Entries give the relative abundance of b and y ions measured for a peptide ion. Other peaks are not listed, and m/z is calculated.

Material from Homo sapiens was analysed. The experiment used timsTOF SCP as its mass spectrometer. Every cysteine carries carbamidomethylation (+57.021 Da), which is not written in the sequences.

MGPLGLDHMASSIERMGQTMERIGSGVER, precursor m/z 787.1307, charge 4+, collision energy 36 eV
286.122 999 b3
304.162 955 y2
399.206 866 b4
403.230 389 y3
437.249 833 y8²⁺
456.228 222 b5
460.251 788 y4
476.723 633 b9²⁺
547.283 455 y5
569.312 522 b6
604.305 278 y6
617.814 677 y11²⁺
684.339 544 b7
717.389 422 y7
775.874 222 y14²⁺
798.387 488 b15²⁺
821.397 611 b8
853.925 544 y15²⁺
873.490 833 y8
918.446 843 y16²⁺
1133.573 444 y10

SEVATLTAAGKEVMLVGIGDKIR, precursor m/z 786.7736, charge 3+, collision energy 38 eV
217.082 102 b2
294.677 500 y5²⁺
316.150 999 b3
379.730 888 y7²⁺
387.187 389 b4
416.298 925 y3
429.264 583 y8²⁺
485.806 888 y9²⁺
488.235 351 b5
515.282 472 b11²⁺
531.325 102 y4
579.804 287 b12²⁺
588.346 620 y5
601.319 296 b6
629.338 611 b13²⁺
665.382 842 y12²⁺
694.858 222 b14²⁺
701.430 389 y6
702.367 768 b7
729.429 416 y13²⁺
751.400 472 b15²⁺
757.940 990 y14²⁺
758.452 962 y7
793.458 176 y15²⁺
828.977 296 y16²⁺
829.445 574 b17²⁺
844.441 389 b9
857.520 934 y8
879.501 546 y17²⁺
936.043 453 y18²⁺
970.604 453 y9
1022.085 361 y20²⁺
1029.557 259 b11
1101.645 194 y10
1158.600 222 b12
1200.713 398 y11
1257.668 213 b13
1329.756 166 y12

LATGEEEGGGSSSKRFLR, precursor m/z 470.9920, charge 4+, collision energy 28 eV
286.176 351 b3
288.203 251 y2
343.198 237 b4
403.753 356 y6²⁺
447.269 329 y7²⁺
472.240 593 b5
490.785 502 y8²⁺
519.296 233 y9²⁺
547.807 383 y10²⁺
576.318 999 y11²⁺
601.283 265 b6
640.839 287 y12²⁺
705.360 214 y13²⁺
798.392 150 y15²⁺

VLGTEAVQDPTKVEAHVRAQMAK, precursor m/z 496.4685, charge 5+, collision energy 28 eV
218.150 725 y2
349.190 451 y3
371.229 654 b4
470.761 433 y8²⁺
477.249 212 y4
506.279 583 y9²⁺
548.286 999 y5
570.801 601 y10²⁺
571.309 884 b6
670.377 398 b7
684.382 539 y12²⁺
704.387 433 y6
734.906 407 y13²⁺
783.433 451 y14²⁺
954.510 265 y17²⁺
1011.552 88 y9

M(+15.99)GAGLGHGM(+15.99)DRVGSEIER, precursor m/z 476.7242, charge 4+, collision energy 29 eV
304.162 547 y2
417.246 321 y3
473.259 523 y8²⁺
530.773 749 y9²⁺
632.801 999 y11²⁺
633.320 107 y5
690.342 761 y6
701.331 107 y12²⁺
729.841 500 y13²⁺
789.410 809 y7
814.894 880 y15²⁺
865.385 690 b17²⁺

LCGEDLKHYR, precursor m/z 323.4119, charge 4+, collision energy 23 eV
238.124 999 y3²⁺
338.182 348 y2
416.227 598 y6²⁺
475.241 446 y3
603.336 865 y4
716.420 562 y5

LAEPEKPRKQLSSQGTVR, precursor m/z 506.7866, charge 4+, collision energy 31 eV
274.187 326 y2
375.235 652 y3
424.235 581 y8²⁺
432.257 795 y4
560.315 540 y5
589.338 479 b10²⁺
630.363 540 y11²⁺
647.347 999 y6
678.889 897 y12²⁺
732.912 601 b13²⁺
734.379 377 y7
742.936 724 y13²⁺
807.458 377 y14²⁺
855.984 673 y15²⁺
975.522 489 y9
1103.617 479 y10

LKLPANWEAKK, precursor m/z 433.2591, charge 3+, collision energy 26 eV
242.186 565 b2
275.208 727 y2
346.245 489 y3
355.270 717 b3
472.253 608 y8²⁺
475.287 206 y4
523.360 999 b5
528.795 999 y9²⁺
637.403 879 b6
661.367 597 y5
775.410 619 y6
846.447 695 y7
943.500 109 y8

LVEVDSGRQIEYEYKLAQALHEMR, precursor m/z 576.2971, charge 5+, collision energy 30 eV
213.160 211 b2
342.202 217 b3
435.202 408 y3
534.785 455 y9²⁺
572.261 822 y4
598.832 999 y10²⁺
643.330 367 b6
680.364 605 y11²⁺
685.345 462 y5
744.885 292 y12²⁺
756.382 177 y6
884.441 279 y7
890.938 285 y14²⁺
955.478 211 y8
997.515 387 b17²⁺
1068.562 68 y9

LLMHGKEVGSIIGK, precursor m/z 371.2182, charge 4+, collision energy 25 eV
317.218 999 y3
358.216 255 b3
405.221 434 b7²⁺
430.302 158 y4
495.275 351 b4
552.296 220 b5
574.356 83 y6
668.376 255 b13²⁺
673.424 165 y7
680.391 310 b6
1052.556 372 b10

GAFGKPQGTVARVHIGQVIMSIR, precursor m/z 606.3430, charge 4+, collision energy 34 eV
288.203 505 y2
310.183 436 y5²⁺
333.156 121 b4
375.235 488 y3
461.251 63 b5
506.276 999 y4
558.303 57 b6
577.329 184 y10²⁺
585.823 362 b12²⁺
619.360 528 y5
626.863 368 y11²⁺
703.886 350 b14²⁺
718.428 431 y6
740.432 459 y13²⁺
760.428 408 b15²⁺
788.939 333 b16²⁺
840.491 299 y15²⁺
846.487 166 y7
869.001 230 y16²⁺
902.502 316 b18²⁺
903.508 344 y8
933.031 224 y17²⁺
981.557 253 y18²⁺
1016.592 368 y9

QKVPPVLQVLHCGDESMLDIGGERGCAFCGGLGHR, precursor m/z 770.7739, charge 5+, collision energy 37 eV
257.161 415 b2
312.178 779 y2
356.229 813 b3
369.199 186 y3
378.682 76 y7²⁺
482.283 500 y4
487.735 102 y9²⁺
539.305 508 y5
596.326 965 y6
649.403 390 b6
728.908 525 b13²⁺
756.357 508 y7
767.344 779 y14²⁺
786.422 186 b14²⁺
795.854 999 y15²⁺
850.943 161 b15²⁺
852.396 466 y16²⁺
894.459 381 b16²⁺
909.910 821 y17²⁺
959.979 593 b17²⁺
966.452 770 y18²⁺
989.614 76 b9